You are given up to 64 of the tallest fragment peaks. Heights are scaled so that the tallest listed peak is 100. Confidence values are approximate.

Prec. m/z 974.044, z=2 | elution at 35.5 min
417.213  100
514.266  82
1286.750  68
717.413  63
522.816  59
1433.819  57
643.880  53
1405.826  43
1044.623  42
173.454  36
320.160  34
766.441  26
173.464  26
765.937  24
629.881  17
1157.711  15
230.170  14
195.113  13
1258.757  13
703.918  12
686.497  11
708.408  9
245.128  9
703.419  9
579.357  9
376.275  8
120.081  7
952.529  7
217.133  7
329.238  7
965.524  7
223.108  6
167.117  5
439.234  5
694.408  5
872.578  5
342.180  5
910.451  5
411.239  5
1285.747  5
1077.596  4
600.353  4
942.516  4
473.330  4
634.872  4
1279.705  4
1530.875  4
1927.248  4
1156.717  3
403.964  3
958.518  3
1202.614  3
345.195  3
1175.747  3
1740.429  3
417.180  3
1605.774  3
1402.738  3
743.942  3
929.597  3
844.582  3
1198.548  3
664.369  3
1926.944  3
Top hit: (tmt)-VK(tmt)WGDIEFPPPFG [confident]
Modifications: a TMT 6/10/11-plex tag on the N-terminus and a TMT 6/10/11-plex tag on K2
Calculated mass: 1946.0708 Da
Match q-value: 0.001
Protein match: ATP-citrate synthase (ACLY, P53396)
Position in protein: 231-243
Taxon: Homo sapiens
Precursor neutral mass: 1946.073 Da
Peptide ends: one end was not made by the enzyme
Fragment assignments:
- y2 +FG, 223.11
- y3 +P, 320.16
- y4 +P, 417.21
- y5 +P, 514.27
- b1 +(tmt)-V, 329.24
- b2 +K(tmt), 686.50
- b3 +W, 872.58
- b4 +G, 929.60
- b5 +D, 1044.62
- b6 +I, 1157.71
- b6 2+, 579.36
- b7 +E, 1286.75
- b7 2+, 643.88
- b8 +F, 1433.82
- b8 2+, 717.41
- b9 +P, 1530.88
- b9 2+, 765.94
- b7-H2O 2+, 634.87
- b8-H2O 2+, 708.41
- a3, 844.58
- a7, 1258.76
- a8, 1405.83
- parent-NH3 2+, 965.52
- internal PP-CO, 167.12
- internal PP, 195.11
- internal FP-CO, 217.13
- internal FP, 245.13
- internal FPP, 342.18
- internal FPPP, 439.23
- imm F, 120.08
- intact tag, 230.17
- b9 2+ isotope, 766.44

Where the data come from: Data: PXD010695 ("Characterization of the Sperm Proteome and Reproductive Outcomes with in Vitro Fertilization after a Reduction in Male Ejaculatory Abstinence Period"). Sample organism: Homo sapiens. Experimental condition: material: sperm from semen; clinical group: normal. Protein digestion was performed with trypsin. Acquisition details: instrument Orbitrap Fusion, fragmentation HCD.